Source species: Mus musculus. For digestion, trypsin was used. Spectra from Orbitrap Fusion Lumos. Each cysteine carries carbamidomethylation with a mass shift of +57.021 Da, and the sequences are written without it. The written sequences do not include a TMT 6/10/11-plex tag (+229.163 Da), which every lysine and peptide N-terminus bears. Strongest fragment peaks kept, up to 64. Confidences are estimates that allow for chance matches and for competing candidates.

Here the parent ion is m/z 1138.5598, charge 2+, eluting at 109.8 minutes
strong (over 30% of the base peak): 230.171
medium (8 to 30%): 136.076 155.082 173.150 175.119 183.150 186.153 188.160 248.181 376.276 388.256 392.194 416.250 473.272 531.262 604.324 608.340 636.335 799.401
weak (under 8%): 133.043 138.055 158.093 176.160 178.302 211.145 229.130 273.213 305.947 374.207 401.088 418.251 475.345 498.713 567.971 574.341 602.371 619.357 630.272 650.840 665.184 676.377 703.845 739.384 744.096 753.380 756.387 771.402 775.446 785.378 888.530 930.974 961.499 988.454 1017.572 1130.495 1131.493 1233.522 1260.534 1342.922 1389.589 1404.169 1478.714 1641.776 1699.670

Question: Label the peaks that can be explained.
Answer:
ion	m/z
C(cam) immonium	133.043
Y immonium	136.076
y1-NH3	158.093
y1	175.119
y2-NH3	229.130
cleaved tag	230.171
int. PLY	374.207
a1	388.256
y3-NH3	392.194
b1	416.250
b2	473.272
a3	608.340
y5	619.357
b3	636.335
y6	676.377
a4	771.402
y7	775.446
b4	799.401
y8	888.530
y9	1017.572
b7	1130.495

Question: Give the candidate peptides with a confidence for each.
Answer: WGYYGCNEELVGPLYAR (firm)